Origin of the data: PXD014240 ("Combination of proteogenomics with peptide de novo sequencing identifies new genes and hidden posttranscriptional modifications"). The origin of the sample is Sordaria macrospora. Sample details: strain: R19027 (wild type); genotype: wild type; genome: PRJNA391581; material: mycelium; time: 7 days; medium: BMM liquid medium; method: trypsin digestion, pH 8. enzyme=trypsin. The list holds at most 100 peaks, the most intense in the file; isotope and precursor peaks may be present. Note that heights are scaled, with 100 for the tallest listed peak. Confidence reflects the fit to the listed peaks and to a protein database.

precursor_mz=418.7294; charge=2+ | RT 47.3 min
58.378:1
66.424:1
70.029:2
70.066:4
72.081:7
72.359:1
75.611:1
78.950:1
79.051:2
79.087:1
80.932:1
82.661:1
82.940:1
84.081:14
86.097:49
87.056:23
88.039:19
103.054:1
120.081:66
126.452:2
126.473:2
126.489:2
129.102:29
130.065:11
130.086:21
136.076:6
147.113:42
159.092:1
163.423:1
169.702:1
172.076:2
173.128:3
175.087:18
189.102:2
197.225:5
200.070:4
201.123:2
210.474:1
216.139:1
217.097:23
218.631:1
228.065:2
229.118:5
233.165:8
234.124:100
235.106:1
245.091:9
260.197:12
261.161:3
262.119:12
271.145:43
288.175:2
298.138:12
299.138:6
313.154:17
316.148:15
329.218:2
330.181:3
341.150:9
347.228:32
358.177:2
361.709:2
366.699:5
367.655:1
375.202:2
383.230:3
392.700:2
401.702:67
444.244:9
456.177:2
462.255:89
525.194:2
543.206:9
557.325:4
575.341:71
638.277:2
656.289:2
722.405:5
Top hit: NFLDSLK [99%]
Formula: C38H61N9O12; Error: +0.3 ppm; Explained intensity: 70%; Bond coverage: 6 of 6; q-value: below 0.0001; Protein: Pru domain-containing protein (SMACR_05728, A0A8S8ZEJ6); Residues: 227-233; Organism: Sordaria macrospora; Observed mass: 835.444 Da
Ions assigned: 84.081 is Imm-K-NH3; 86.097 is Imm-L/I; 87.056 is a1; 88.039 is Imm-D; 120.081 is Imm-F; 129.102 is y1-H2O; 130.086 is y1-NH3; 147.113 is y1; 173.128 is int. SL-CO; 201.123 is int. SL; 229.118 is int. LD; 233.165 is int. FL-CO; 234.124 is a2; 245.091 is b2-NH3; 260.197 is y2; 261.161 is int. FL; 262.119 is b2; 288.175 is y5^2; 298.138 is int. LDS-H2O; 316.148 is int. LDS; 329.218 is y3-H2O; 347.228 is y3; 358.177 is b3-NH3; 361.709 is y6^2; 375.202 is b3; 444.244 is y4-H2O; 462.255 is y4; 557.325 is y5-H2O; 575.341 is y5; 722.405 is y6